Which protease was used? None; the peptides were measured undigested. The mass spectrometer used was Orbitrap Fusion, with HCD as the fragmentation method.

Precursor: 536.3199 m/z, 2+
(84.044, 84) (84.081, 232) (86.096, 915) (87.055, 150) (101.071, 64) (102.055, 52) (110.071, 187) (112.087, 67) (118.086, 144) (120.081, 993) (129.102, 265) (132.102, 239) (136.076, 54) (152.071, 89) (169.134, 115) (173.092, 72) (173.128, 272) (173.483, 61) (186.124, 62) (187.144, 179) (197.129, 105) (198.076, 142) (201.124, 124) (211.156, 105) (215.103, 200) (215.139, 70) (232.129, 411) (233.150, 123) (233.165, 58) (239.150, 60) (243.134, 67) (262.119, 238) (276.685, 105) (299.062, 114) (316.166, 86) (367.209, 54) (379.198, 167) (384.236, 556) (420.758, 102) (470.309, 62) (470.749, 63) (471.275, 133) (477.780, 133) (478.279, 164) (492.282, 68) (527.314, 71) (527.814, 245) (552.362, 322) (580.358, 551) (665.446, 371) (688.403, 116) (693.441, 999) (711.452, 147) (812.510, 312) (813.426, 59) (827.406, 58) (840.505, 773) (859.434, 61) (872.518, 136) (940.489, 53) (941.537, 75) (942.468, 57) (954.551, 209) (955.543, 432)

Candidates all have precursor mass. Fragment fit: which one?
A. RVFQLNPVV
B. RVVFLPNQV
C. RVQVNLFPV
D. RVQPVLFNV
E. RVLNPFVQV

D - RVQPVLFNV. The b and y ions that match come to 3 for A, 3 for B, 6 for C, 12 for D and 5 for E.

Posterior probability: 99%
Peak identities:
  84.04 immonium Q-NH3
  86.10 immonium L/I
  87.06 immonium N
  101.07 immonium Q
  112.09 immonium R-NH3
  118.09 y(1)
  120.08 immonium F
  169.13 internal PV-CO
  197.13 internal PV
  215.10 y(2)-NH3
  232.13 y(2)
  239.15 b(2)-NH3
  262.12 internal FN
  367.21 b(3)-NH3
  379.20 y(3)
  384.24 b(3)
  420.76 b(7)++
  477.78 b(8)++
  492.28 y(4)
  527.31 precursor-H2O++
  552.36 a(5)
  580.36 b(5)
  665.45 a(6)
  688.40 y(6)
  693.44 b(6)
  812.51 a(7)
  840.51 b(7)
  954.55 b(8)
Likely interfering peptide: SLLRLQETL (2+), giving y(1) 132.10, b(2) 201.12, y(2) 233.15, b(4) 470.31, b(6) 711.45, y(7) 872.52, b(8) 941.54